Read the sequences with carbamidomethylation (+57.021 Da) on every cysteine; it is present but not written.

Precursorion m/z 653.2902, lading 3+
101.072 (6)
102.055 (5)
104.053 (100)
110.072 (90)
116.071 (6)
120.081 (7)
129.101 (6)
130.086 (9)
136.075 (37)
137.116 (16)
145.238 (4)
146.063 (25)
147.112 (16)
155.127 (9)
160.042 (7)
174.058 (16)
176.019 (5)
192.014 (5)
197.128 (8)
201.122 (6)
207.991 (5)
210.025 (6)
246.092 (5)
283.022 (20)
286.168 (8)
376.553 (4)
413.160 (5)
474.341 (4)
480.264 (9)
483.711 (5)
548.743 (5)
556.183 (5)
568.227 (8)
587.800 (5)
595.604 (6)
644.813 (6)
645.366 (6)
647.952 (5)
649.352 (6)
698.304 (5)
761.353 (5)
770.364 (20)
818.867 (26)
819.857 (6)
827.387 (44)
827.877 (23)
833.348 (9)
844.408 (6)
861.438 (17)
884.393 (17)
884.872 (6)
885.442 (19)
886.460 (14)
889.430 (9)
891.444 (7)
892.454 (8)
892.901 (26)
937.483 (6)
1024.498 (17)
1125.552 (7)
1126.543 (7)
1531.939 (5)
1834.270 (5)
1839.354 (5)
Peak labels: {"104.053": "imm M", "110.072": "imm H", "827.387": "y14++", "136.075": "imm Y", "892.901": "y15++", "818.867": "y14-NH3++", "146.063": "a1+", "770.364": "y13++", "884.393": "y15-NH3++", "861.438": "y7+", "1024.498": "y8+", "174.058": "b1+", "147.112": "y1+", "130.086": "y1-NH3+", "833.348": "b14-NH3++", "1125.552": "y9+", "844.408": "y7-NH3+", "645.366": "y5+", "644.813": "y10++", "595.604": "y15+++", "129.101": "y1-H2O+", "102.055": "imm E", "246.092": "MN internal", "761.353": "y13-H2O++"}
Sequence: [Acetyl]-MMNGGHYTYSENRVEK 99%
Elemental formula: C82H124N24O28S2
Error: +1.5 ppm
Intensity explained: 63%
Bond coverage: 9 of 15
From protein: Parkinson disease protein 7 (PARK7, Q99497)
Neutral mass: 1956.849 Da
Residues whose order the peaks leave open: G4-H6, S10-E11, N12-E15

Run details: The sample was obtained from Homo sapiens. The sample: material: cultured cells; method: SILAC triplex (light, medium, heavy), Q Exactive HCD DDA; mixed cell types: embryonic stem cells, embryonic stem cell-derived MSC, bone marrow-derived MSC; extract: cytosolic protein fraction; fraction: 7. The proteins were cleaved with trypsin. Fragmentation = HCD.